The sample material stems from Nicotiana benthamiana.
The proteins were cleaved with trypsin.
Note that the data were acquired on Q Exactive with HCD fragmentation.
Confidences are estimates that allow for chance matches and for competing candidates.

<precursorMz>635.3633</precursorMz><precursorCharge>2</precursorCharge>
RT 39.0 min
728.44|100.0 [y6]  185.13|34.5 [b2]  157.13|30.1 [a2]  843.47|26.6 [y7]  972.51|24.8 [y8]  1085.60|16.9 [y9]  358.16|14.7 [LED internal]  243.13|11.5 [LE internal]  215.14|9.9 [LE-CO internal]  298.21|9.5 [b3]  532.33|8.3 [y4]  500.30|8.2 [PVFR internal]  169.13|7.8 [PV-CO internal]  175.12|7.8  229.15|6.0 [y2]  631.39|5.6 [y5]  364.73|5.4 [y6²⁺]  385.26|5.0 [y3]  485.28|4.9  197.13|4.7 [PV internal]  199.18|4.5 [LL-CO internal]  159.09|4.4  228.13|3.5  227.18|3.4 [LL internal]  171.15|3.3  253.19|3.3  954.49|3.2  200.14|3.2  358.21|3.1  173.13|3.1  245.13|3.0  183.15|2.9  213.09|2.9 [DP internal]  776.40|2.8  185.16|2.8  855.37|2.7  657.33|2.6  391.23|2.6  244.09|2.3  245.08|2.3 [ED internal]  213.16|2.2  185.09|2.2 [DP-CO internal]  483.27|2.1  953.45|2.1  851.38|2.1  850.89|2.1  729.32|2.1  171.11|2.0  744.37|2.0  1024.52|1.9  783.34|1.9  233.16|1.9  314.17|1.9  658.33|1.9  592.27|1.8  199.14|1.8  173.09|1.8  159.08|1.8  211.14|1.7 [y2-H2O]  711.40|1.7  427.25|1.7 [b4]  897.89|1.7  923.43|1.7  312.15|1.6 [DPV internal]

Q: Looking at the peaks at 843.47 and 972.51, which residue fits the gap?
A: For a gap of 129.04, the match is glutamate (E), with residue mass 129.04.

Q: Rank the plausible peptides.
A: ALLEDPVFRPL
Assignment confidence: high

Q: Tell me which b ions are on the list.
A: b2, b3 and b4.

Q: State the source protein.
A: L-ascorbate peroxidase 2, cytosolic (LOC107774730, A0A1S3YCX4, Nicotiana tabacum), residues 209 to 219 (not unique: other genes encoding it, 1).

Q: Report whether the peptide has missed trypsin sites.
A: None present.